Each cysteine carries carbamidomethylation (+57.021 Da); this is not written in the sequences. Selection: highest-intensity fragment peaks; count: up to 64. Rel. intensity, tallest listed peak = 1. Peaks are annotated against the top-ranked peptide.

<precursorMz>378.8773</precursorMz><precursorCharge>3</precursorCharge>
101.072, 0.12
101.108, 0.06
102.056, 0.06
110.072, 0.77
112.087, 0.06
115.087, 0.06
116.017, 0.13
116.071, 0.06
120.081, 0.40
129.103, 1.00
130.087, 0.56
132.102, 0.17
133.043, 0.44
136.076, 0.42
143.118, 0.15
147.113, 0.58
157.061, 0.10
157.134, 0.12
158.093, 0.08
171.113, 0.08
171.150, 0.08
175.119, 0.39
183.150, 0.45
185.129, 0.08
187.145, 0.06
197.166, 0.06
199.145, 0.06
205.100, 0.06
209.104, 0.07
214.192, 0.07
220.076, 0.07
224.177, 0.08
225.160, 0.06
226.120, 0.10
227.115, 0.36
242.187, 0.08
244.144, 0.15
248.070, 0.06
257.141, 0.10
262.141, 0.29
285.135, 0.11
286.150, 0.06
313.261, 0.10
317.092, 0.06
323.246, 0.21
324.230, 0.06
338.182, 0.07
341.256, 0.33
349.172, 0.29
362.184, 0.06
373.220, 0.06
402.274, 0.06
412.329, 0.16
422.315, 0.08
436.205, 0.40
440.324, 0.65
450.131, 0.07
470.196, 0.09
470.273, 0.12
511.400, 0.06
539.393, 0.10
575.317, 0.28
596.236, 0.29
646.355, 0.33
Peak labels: y1 at 147.113; y2 at 262.141; y3 at 349.172; y4 at 436.205; y5 at 596.236; b2 at 242.187; b3 at 341.256; b4 at 440.324; b5 at 539.393; y1-H2O at 129.103; y1-NH3 at 130.087; b2-H2O at 224.177; b2-NH3 at 225.160; b3-H2O at 323.246; b3-NH3 at 324.230; b4-H2O at 422.315; a1 at 101.108; a2 at 214.192; a3 at 313.261; a4 at 412.329; a5 at 511.400; internal CSSD at 450.131; imm. C(cam) at 133.043
Rank 1: KLVVVCSSDK, probability 0.99
Modified residues: only the fixed ones | Molecular formula: C48H87N13O16S | Theoretical neutral mass: 1133.6114 Da | Intensity explained: 49% | Bond coverage: 8 of 9 | From protein: ATP synthase subunit gamma (NCU09119, Q7S2M9) | Organism: Neurospora crassa | Order not fixed by the main ion series: K1-L2

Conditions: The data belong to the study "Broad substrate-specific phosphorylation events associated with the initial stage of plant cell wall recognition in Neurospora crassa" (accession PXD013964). This one is from Neurospora crassa. Conditions of this sample: strain: FGSC 2489; genotype: wild type; medium: Vogel's salts, pre-grown on 2% sucrose; treatment: D-xylose; dose: 2 mM; time: 2 minute. Digested with trypsin. Measured on Q Exactive.